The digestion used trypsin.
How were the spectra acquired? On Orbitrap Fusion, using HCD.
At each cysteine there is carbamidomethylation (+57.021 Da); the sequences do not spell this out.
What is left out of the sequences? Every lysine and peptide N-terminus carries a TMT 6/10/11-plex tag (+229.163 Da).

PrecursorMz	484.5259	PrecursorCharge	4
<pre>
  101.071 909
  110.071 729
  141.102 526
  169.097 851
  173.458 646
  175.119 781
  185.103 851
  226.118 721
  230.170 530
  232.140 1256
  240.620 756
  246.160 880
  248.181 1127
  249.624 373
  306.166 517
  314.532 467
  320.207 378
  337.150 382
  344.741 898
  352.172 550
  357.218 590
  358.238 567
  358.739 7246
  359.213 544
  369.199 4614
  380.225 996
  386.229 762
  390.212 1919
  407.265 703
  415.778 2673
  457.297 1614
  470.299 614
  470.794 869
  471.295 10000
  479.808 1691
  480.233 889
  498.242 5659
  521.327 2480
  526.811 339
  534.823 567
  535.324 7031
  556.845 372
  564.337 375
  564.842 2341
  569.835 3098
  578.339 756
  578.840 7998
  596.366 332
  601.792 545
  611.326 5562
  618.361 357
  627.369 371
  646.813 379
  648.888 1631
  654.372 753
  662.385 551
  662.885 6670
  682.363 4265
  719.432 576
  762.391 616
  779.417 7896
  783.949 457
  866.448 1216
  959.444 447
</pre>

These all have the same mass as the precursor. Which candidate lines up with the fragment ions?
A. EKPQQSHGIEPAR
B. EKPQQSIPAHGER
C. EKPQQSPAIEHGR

Best fit: C

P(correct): 0.99
Explained peaks:
y1 +R: 175.119
y2 +G: 232.140
y3 +H: 369.199
y3^2: 185.103
y4 +E: 498.242
y4^2: 249.624
y5 +I: 611.326
y5^2: 306.166
y6 +A: 682.363
y7 +P: 779.417
y7^2: 390.212
y8 +S: 866.448
b1 +E: 359.213
b2^2 +K: 358.739
b3^2 +P: 407.265
b4^2 +Q: 471.295
b5^2 +Q: 535.324
b6^2 +S: 578.840
b7^2 +P: 627.369
b8^2 +A: 662.885
b9^2 +I: 719.432
b10^2 +E: 783.949
y3-NH3: 352.172
y4-H2O: 480.233
y4-H2O^2: 240.620
y7-NH3: 762.391
b5-NH3^2: 526.811
b6-H2O^2: 569.835
b7-H2O^2: 618.361
b8-NH3^2: 654.372
PA-CO internal: 141.102
PA internal: 169.097
PQ internal: 226.118
imm(Q): 101.071
imm(H): 110.071
tag ion: 230.170